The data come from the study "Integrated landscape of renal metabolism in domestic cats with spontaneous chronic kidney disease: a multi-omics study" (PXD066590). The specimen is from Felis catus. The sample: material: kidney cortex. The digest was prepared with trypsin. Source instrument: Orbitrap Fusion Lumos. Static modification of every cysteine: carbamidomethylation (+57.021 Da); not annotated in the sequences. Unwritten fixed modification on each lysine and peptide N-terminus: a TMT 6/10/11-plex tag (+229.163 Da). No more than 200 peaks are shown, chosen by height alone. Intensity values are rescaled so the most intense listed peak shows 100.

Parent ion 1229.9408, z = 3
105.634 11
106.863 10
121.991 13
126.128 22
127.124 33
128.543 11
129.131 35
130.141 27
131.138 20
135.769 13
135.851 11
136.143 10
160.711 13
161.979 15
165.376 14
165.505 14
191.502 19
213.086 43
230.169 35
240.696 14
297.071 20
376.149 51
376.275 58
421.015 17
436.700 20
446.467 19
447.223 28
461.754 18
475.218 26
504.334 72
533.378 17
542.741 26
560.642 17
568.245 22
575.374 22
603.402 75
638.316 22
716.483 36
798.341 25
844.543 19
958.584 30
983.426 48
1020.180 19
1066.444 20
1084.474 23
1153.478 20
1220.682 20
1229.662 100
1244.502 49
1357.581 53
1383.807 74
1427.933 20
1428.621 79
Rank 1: YMNCGQTCIAPDYVLCEPSLQNQIVQK
Chance of being right: 0.99
Competing matches: none
Mods: only the fixed ones
Precursor error: +0.9 ppm
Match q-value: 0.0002
Organism: Felis catus
Measured neutral mass: 3686.801 Da
Stretches of unproven order: Y1-N3, G5-Q6, P11-E17, P18-Q21
Annotation:
| m/z | ion |
|---|---|
| 376.275 | y1+ |
| 504.334 | y2+ |
| 603.402 | y3+ |
| 716.483 | y4+ |
| 844.543 | y5+ |
| 958.584 | y6+ |
| 1383.807 | y10+ |
| 638.316 | b3+ |
| 798.341 | b4+ |
| 983.426 | b6+ |
| 1084.474 | b7+ |
| 1244.502 | b8+ |
| 1357.581 | b9+ |
| 1428.621 | b10+ |
| 213.086 | int. PD |
| 376.149 | int. PDY |
| 475.218 | int. PDYV |
| 230.169 | whole tag |
| 126.128 | reporter ion |
| 127.124 | reporter ion |
| 129.131 | reporter ion |
| 130.141 | reporter ion |
| 131.138 | reporter ion |